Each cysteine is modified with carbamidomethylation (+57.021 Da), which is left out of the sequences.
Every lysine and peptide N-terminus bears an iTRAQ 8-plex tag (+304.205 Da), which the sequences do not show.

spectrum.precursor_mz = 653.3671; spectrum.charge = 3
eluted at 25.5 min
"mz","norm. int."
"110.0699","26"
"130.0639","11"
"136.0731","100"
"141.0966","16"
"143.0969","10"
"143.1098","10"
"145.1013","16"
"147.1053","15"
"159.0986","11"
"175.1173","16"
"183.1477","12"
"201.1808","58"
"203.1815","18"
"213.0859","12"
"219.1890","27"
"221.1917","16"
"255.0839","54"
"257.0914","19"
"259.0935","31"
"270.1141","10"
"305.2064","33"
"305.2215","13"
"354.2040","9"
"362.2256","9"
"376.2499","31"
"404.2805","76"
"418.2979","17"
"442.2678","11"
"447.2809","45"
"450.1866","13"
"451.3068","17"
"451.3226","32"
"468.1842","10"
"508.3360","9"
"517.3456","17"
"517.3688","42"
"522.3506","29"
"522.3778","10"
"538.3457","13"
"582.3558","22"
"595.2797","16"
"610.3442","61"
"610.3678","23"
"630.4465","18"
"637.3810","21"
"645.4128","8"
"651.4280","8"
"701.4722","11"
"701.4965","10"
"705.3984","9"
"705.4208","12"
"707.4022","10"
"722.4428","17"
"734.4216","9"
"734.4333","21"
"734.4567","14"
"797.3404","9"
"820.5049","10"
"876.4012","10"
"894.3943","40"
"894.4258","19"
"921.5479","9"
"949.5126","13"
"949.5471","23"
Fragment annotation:
451.3226  y1 +K
522.3506  y2 +A
376.2499  b1 +A
447.2809  b2 +A
610.3442  b3 +Y
707.4022  b4 +P
949.5126  b6 +IE
582.3558  a3
136.0731  Imm-Y
Putative peptide: AAYPIEYIPNAK
How sure: 99%
Calculated monoisotopic mass: 1957.1134 Da
Explained intensity: 25%

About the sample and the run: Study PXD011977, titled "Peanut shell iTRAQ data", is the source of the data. The sample originates from Arachis hypogaea. Conditions of this sample: run type: fraction series; material: shell; extract: high-pH reversed-phase peptide fraction; itraq channels: mixed treatment conditions. Enzymatic digestion was performed using trypsin. The experiment used TripleTOF 5600 as its mass spectrometer.